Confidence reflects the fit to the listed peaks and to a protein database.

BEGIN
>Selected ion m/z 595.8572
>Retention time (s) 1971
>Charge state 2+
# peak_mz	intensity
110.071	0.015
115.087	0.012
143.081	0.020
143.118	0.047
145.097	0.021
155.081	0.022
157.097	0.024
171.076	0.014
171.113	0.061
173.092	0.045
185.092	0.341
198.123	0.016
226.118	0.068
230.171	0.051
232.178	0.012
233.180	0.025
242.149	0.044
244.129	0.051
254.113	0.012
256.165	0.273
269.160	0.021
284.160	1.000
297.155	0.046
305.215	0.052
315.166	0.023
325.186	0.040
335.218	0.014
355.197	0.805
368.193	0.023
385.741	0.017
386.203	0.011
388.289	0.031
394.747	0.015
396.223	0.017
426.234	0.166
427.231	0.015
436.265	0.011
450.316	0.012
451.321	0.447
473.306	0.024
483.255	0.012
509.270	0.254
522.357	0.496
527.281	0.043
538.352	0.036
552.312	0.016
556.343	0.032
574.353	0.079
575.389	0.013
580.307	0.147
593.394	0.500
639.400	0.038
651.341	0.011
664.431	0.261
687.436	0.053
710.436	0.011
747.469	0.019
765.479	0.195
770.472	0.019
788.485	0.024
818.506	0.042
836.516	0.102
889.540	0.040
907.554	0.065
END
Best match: [Acetyl]-AAVAATAAAK[TMTpro], 99%
PTMs: acetylation on the N-terminus and a TMTpro tag on K10; Calculated mass: 1189.6991 Da; Precursor mass error: +0.6 ppm; Intensity explained: 88%; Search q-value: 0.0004; Source protein: Very-long-chain (3R)-3-hydroxyacyl-CoA dehydratase 2 (HACD2, Q6Y1H2); Location: 2-11; Observed mass: 1189.700 Da
Ions assigned: 115.087 AA-CO internal | 143.081 AA internal | 143.118 AV-CO internal | 145.097 AT-CO internal | 155.081 AT-H2O internal | 157.097 a2 | 171.113 AV internal | 173.092 AT internal | 185.092 b2 | 226.118 AAT-H2O internal | 242.149 AVA internal | 244.129 AAT internal | 256.165 a3 | 284.160 b3 | 305.215 whole tag | 315.166 AATA internal | 355.197 b4 | 426.234 b5 | 451.321 y1 | 509.270 b6-H2O | 522.357 y2 | 527.281 b6 | 580.307 b7-H2O | 593.394 y3 | 651.341 b8-H2O | 664.431 y4 | 747.469 y5-H2O | 765.479 y5 | 818.506 y6-H2O | 836.516 y6 | 889.540 y7-H2O | 907.554 y7

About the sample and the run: This one is from Homo sapiens. Conditions of this sample: material: cells. Peptides were produced with trypsin as the protease. The spectra were recorded with HCD fragmentation.